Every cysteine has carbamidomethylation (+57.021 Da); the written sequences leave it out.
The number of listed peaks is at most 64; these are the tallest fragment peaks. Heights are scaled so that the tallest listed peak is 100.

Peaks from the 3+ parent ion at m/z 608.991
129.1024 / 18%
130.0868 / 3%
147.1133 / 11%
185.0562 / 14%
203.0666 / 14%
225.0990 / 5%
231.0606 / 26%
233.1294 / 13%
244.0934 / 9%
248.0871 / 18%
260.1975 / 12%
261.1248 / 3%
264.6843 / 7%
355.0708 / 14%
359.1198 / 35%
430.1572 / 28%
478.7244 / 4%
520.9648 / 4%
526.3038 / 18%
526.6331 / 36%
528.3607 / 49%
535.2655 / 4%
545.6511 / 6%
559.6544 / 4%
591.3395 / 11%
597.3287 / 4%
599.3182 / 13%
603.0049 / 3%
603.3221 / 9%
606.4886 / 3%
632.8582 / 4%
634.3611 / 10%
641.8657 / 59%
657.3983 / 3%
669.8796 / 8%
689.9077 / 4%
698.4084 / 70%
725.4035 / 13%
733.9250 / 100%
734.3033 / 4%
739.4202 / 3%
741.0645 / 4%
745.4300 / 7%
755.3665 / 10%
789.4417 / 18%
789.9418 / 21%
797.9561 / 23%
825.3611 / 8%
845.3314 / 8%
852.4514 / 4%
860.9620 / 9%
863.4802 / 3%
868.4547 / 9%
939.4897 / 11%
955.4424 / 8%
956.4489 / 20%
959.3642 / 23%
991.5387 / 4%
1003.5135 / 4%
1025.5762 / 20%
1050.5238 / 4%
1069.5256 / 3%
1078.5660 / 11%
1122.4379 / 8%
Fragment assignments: 147.1133 = y(1); 528.3607 = y(4); 264.6843 = y(4)^2; 657.3983 = y(5); 1025.5762 = y(9); 591.3395 = y(10)^2; 641.8657 = y(11)^2; 698.4084 = y(12)^2; 733.9250 = y(13)^2; 797.9561 = y(14)^2; 231.0606 = b(2); 359.1198 = b(3); 430.1572 = b(4); 129.1024 = y(1)-H2O; 130.0868 = y(1)-NH3; 632.8582 = y(11)-H2O^2; 725.4035 = y(13)-NH3^2; 789.4417 = y(14)-NH3^2; 203.0666 = a(2); 603.3221 = p-NH3^3; 244.0934 = int DQ; 789.9418 = y(14)-NH3^2 iso1
Peptide call: DDQALTRPEAAEPRKK
Certainty: almost certain
Modified residues: none; Explained intensity: 60%; Source protein: Fibroblast growth factor receptor-like 1 (FGFRL1, Q8N441); Protein positions: 187-202; Taxon: Homo sapiens; Residues whose order the peaks leave open: P8-A11, P13-K15

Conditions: The material is from Homo sapiens. Sample conditions: strain: U2OS; treatment: untreated; time: 0 h; extract: His10-SUMO-2 conjugate purification (denaturing). Digest: trypsin. Fragment ions were generated by HCD.